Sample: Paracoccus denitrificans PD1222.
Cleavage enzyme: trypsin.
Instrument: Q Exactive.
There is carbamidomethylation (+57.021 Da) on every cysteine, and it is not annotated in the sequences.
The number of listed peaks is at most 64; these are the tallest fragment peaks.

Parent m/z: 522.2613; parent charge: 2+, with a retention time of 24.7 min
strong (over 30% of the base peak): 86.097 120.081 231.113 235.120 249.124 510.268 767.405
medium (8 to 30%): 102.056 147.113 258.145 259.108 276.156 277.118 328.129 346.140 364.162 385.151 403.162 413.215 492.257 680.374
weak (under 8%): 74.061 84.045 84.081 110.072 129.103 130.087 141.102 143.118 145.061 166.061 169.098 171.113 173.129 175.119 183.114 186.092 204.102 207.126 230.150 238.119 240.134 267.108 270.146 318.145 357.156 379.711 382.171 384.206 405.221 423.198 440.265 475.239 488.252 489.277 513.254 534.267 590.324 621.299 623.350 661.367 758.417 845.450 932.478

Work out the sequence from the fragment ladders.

Given a precursor m/z of 522.2613 and a charge of 2+, the neutral mass equals 1042.508 Da.

Series: y; read from: C-terminus; start: water plus a proton (19.018):
y1 147.113: +128.095 = K
y2 276.156: +129.043 = E
y3 413.215: +137.059 = H
y4 510.268: +97.053 = P
y5 623.350: +113.082 = L/I
y6 680.374: +57.024 = G
y7 767.405: +87.031 = S
Step from the last y ion to MH+: 276.11 = a gap (could be E + F, in either order)

The steps fix [gap 276.11]SGLPHEK, where a mass stands for residues that they leave open. L is written for L/I.

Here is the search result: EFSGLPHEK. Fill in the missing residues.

The gap of 276.11 is EF, calculated 276.111.
Peptide mass: 1042.508 Da (calculated).

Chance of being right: 99%
Fragment matches:
- 84.045: E-H2O immonium
- 84.081: K-NH3 immonium
- 86.097: L/I immonium
- 102.056: a1
- 110.072: H immonium
- 120.081: F immonium
- 129.103: y1-H2O
- 130.087: y1-NH3
- 143.118: internal-GL-CO
- 145.061: internal-SG
- 147.113: y1
- 171.113: internal-GL
- 207.126: internal-PH-CO
- 235.120: internal-PH
- 249.124: a2
- 258.145: y2-H2O
- 259.108: b2-H2O
- 267.108: internal-HE
- 276.156: y2
- 277.118: b2
- 346.140: b3-H2O
- 364.162: internal-PHE
- 384.206: y7++
- 403.162: b4-H2O
- 413.215: y3
- 492.257: y4-H2O
- 510.268: y4
- 513.254: p-H2O++
- 623.350: y5
- 680.374: y6
- 767.405: y7